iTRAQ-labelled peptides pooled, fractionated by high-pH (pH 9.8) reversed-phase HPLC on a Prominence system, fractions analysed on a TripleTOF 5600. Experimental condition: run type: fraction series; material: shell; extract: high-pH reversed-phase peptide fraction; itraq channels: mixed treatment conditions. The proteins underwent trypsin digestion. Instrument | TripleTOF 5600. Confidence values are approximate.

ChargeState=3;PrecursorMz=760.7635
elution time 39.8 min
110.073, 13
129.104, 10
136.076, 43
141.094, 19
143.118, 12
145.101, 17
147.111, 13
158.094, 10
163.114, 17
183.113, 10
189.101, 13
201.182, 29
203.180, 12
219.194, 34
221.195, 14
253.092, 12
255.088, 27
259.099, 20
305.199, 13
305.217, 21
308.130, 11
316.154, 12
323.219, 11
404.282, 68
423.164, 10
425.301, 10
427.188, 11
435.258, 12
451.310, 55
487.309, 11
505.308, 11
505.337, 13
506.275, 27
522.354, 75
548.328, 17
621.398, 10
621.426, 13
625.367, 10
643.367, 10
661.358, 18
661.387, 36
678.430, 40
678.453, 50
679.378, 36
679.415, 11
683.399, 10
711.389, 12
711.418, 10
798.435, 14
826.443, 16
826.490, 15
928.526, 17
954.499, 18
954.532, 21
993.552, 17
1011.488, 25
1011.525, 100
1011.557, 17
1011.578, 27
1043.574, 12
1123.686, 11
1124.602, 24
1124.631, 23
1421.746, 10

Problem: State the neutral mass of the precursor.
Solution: The value is 2279.269 Da, the product of (m/z − 1.00728) and 3.

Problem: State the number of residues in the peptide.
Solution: It contains 16 residues.

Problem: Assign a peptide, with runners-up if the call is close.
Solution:
  [iTRAQ8plex]-VTSSFQGIIDSYGVAK[iTRAQ8plex] (confidence 0.99)

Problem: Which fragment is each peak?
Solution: imm(Y) = 136.076, tag ion = 305.217, IDS internal = 316.154, b1 = 404.282, y1 = 451.310, b2-H2O = 487.309, b2 = 505.337, y2 = 522.354, y3 = 621.426, b4-H2O = 661.387, y4 = 678.453, y6 = 928.526, b6 = 954.532, b7 = 1011.557, y7 = 1043.574, b8 = 1124.631, b11-H2O = 1421.746

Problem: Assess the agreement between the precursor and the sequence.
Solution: A theoretical m/z of 760.7614 puts the error at +2.8 ppm.

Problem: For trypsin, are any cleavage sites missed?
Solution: No site was missed.

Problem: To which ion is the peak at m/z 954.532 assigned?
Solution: The signal at m/z 954.532 is annotated b6: the first 6 residues (VTSSFQ), charge 1+.